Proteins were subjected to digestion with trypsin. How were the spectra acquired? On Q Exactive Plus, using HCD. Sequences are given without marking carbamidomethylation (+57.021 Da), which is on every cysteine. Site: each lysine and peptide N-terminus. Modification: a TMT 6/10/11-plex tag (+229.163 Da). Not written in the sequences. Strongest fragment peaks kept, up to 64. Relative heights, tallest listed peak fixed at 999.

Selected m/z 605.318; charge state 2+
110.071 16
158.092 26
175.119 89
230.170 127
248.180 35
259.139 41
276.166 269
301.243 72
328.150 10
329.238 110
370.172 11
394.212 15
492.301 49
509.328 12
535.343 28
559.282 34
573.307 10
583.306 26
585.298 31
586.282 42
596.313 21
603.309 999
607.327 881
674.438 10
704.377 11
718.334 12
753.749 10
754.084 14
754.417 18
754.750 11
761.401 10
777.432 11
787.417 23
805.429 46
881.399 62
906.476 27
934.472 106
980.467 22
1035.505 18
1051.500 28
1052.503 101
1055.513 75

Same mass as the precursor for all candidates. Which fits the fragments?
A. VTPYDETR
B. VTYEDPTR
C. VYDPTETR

Select C (VYDPTETR).

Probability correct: 0.99
Interpreted peaks:
158.092  y1-NH3
175.119  y1
230.170  intact tag
259.139  y2-NH3
276.166  y2
301.243  a1
328.150  int PTE
329.238  b1
492.301  b2
585.298  y5-H2O
586.282  y5-NH3
596.313  prec-H2O++
603.309  y5
607.327  b3
704.377  b4
718.334  y6
777.432  a5
787.417  b5-H2O
805.429  b5
881.399  y7
906.476  a6
934.472  b6